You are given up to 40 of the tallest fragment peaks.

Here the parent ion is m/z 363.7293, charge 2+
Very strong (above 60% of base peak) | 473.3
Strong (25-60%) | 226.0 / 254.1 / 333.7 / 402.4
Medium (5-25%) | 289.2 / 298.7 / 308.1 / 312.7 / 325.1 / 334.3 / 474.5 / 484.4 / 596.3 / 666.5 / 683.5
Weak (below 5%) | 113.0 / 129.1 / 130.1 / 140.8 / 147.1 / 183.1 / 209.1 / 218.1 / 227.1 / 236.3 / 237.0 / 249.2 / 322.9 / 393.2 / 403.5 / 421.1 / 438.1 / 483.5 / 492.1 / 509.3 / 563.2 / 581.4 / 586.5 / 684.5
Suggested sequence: (+26)-NLALAAK - 80%
Precursor neutral mass: 725.444 Da
Peak annotations: 473.3 is y5; 402.4 is y4; 254.1 is b2; 226.0 is a2; 325.1 is b3; 289.2 is y3; 308.1 is b3-NH3; 474.5 is y5 isotope; 438.1 is b4; 218.1 is y2; 492.1 is b5-NH3; 586.5 is y6; 147.1 is y1; 509.3 is b5; 403.5 is y4 isotope

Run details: The sample under study is from Bacillus subtilis subsp. subtilis str. 168. Proteolysis was carried out with trypsin. MS instrument: Q Exactive Plus. Low-resolution MS/MS; allow 0.5 m/z on fragment masses.